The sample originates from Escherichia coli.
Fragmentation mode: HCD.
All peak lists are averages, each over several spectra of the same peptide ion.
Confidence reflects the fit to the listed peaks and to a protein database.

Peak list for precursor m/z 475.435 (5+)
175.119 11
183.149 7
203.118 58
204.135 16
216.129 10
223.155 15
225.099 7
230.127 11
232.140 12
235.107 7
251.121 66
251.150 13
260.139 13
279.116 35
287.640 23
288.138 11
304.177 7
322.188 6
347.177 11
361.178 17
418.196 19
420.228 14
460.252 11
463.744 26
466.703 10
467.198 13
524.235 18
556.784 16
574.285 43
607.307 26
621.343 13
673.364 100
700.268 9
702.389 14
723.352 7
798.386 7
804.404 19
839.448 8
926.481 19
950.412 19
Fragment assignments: [(204.14, "y2+ +GK"), (702.39, "y6+"), (839.45, "y7+ +H"), (420.23, "y7++"), (926.48, "y8+ +S"), (463.74, "y8++"), (556.78, "y9++ +W"), (607.31, "y10++ +T"), (251.15, "b2+ +HI"), (322.19, "b3+ +A"), (230.13, "b4++ +H"), (287.64, "b5++ +D"), (361.18, "b6++ +F"), (418.20, "b7++ +N"), (950.41, "b8+ +D"), (524.24, "b9++ +P"), (304.18, "b3-H2O+"), (466.70, "b8-H2O++"), (467.20, "b8-NH3++"), (223.16, "a2+"), (225.10, "int(SH)"), (260.14, "int(TW-CO)"), (288.14, "int(TW)")]
Candidate: HIAHDFNDPLTWSHNRVEGK (prob. 99%)
Chemical formula: C105H153N33O31
Theoretical neutral mass: 2372.1410 Da
Cleavages seen: 14 of 19
Protein: Chaperone protein HtpG (htpG, P0A6Z3)
Residues: 252-271
Taxon: Escherichia coli
Residues whose order the peaks leave open: H1-I2, N15-E18, G19-K20